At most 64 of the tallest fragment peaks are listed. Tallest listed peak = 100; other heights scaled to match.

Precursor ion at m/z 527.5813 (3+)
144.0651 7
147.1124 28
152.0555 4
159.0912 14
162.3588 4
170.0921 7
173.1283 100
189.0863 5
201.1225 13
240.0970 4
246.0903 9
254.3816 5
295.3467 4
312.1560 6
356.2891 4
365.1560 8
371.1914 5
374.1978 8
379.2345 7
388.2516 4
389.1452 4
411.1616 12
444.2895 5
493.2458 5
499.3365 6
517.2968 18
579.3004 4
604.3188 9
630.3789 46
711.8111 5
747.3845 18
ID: SINMSWDPATGHHK
Match probability: 0.90
Modifications: none
Calculated monoisotopic mass: 1579.7202 Da
Bonds covered: 4 of 13
Species: Caenorhabditis elegans
Measured neutral mass: 1579.722 Da
Annotation: 147.1124 is y1 | 579.3004 is y5 | 747.3845 is y7 | 374.1978 is y7^2 | 201.1225 is b2 | 173.1283 is a2 | 246.0903 is int(NM) | 389.1452 is int(SWD) | 159.0912 is immonium W

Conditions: Material from Caenorhabditis elegans was analysed. Sample conditions: material: whole worm lysate, RNA bait pulldown; time: gravid adult; medium: NGM plates with E. coli HB101. Digested with trypsin. The instrument used was Q Exactive. These are deconvoluted peaks, so an ion of higher charge, the precursor included, can appear at its 1+ m/z.